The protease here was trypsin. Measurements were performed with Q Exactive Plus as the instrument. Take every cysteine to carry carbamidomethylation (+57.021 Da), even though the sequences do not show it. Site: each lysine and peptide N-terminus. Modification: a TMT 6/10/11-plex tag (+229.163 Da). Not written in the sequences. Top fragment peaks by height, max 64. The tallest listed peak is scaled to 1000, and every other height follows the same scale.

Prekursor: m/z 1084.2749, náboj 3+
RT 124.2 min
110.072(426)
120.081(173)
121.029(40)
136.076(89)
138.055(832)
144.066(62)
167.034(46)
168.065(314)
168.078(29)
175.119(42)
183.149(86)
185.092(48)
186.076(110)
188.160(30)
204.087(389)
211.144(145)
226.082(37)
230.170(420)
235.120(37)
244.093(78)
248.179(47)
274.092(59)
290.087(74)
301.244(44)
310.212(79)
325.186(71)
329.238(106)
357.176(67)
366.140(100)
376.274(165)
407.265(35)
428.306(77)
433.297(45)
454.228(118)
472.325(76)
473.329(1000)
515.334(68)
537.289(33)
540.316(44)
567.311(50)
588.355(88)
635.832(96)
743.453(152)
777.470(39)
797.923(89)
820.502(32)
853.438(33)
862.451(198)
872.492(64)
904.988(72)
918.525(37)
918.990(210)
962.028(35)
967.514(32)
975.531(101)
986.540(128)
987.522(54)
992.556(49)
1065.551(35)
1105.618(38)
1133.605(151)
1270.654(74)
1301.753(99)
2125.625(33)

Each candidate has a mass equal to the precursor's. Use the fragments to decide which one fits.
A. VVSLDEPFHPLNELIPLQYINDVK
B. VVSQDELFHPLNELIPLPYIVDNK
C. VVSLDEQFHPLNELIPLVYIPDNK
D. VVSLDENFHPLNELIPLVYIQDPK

Answer: D
The b and y ions that match come to 6 for A, 4 for B, 6 for C and 18 for D.

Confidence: 99%
Assignments:
110.072 immonium H
120.081 immonium F
136.076 immonium Y
183.149 int. PL-CO
211.144 int. PL
226.082 int. EN-H2O
230.170 cleaved tag
235.120 int. HP
244.093 int. EN
301.244 a(1)+
310.212 int. PLV
325.186 int. PLN
329.238 b(1)+
357.176 int. LNE
376.274 y(1)+
428.306 b(2)+
454.228 int. PLNE
473.329 y(2)+
515.334 b(3)+
567.311 int. PLNEL
588.355 y(3)+
635.832 b(9)++
743.453 b(5)+
797.923 b(12)++
853.438 b(13)-H2O++
862.451 b(13)++
872.492 b(6)+
918.990 b(14)++
975.531 b(15)++
986.540 b(7)+
992.556 y(6)+
1133.605 b(8)+
1270.654 b(9)+
1301.753 y(9)+